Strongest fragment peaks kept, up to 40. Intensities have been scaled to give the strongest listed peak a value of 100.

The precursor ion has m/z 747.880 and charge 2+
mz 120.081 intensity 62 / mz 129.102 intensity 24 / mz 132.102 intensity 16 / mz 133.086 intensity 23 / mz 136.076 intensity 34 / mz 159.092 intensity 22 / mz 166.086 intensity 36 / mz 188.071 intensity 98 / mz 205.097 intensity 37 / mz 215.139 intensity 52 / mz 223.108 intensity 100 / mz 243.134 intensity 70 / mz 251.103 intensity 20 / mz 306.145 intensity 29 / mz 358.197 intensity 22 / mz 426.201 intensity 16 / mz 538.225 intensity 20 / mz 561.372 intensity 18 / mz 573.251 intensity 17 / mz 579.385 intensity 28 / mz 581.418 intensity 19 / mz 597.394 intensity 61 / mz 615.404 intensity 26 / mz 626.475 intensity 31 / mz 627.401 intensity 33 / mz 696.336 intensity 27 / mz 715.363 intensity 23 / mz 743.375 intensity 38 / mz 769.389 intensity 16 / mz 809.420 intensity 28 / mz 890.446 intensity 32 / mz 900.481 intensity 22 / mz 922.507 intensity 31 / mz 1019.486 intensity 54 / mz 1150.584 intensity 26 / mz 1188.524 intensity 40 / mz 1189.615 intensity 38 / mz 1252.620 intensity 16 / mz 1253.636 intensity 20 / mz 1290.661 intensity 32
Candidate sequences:
  IENSELLDKFTW (0.99)
Modified residues: none; Bonds covered: 6 of 11; Protein match: Zinc finger CCCH-type antiviral protein 1 (ZC3HAV1, Q7Z2W4); Position in protein: 762-773; Order not shown by the fragments: I1-E2, N3-E5, D8-F10
Labelled peaks:
mz 120.081 intensity 62 [immonium F] / mz 129.102 intensity 24 [unassigned] / mz 132.102 intensity 16 [unassigned] / mz 133.086 intensity 23 [unassigned] / mz 136.076 intensity 34 [unassigned] / mz 159.092 intensity 22 [immonium W] / mz 166.086 intensity 36 [unassigned] / mz 188.071 intensity 98 [unassigned] / mz 205.097 intensity 37 [y1] / mz 215.139 intensity 52 [a2] / mz 223.108 intensity 100 [unassigned] / mz 243.134 intensity 70 [b2] / mz 251.103 intensity 20 [unassigned] / mz 306.145 intensity 29 [y2] / mz 358.197 intensity 22 [unassigned] / mz 426.201 intensity 16 [b4-18] / mz 538.225 intensity 20 [unassigned] / mz 561.372 intensity 18 [unassigned] / mz 573.251 intensity 17 [b5] / mz 579.385 intensity 28 [unassigned] / mz 581.418 intensity 19 [unassigned] / mz 597.394 intensity 61 [unassigned] / mz 615.404 intensity 26 [unassigned] / mz 626.475 intensity 31 [unassigned] / mz 627.401 intensity 33 [unassigned] / mz 696.336 intensity 27 [y5] / mz 715.363 intensity 23 [unassigned] / mz 743.375 intensity 38 [unassigned] / mz 769.389 intensity 16 [unassigned] / mz 809.420 intensity 28 [y6] / mz 890.446 intensity 32 [unassigned] / mz 900.481 intensity 22 [unassigned] / mz 922.507 intensity 31 [y7] / mz 1019.486 intensity 54 [unassigned] / mz 1150.584 intensity 26 [unassigned] / mz 1188.524 intensity 40 [unassigned] / mz 1189.615 intensity 38 [b10] / mz 1252.620 intensity 16 [y10] / mz 1253.636 intensity 20 [unassigned] / mz 1290.661 intensity 32 [b11]

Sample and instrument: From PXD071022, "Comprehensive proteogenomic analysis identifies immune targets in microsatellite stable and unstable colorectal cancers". Sampled organism(s): Homo sapiens. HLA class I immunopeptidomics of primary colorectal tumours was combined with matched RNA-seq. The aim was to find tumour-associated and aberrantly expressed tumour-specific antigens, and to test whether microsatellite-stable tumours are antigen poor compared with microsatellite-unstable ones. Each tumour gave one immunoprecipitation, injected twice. Digestion enzyme: none used. Spectra from Orbitrap Ascend.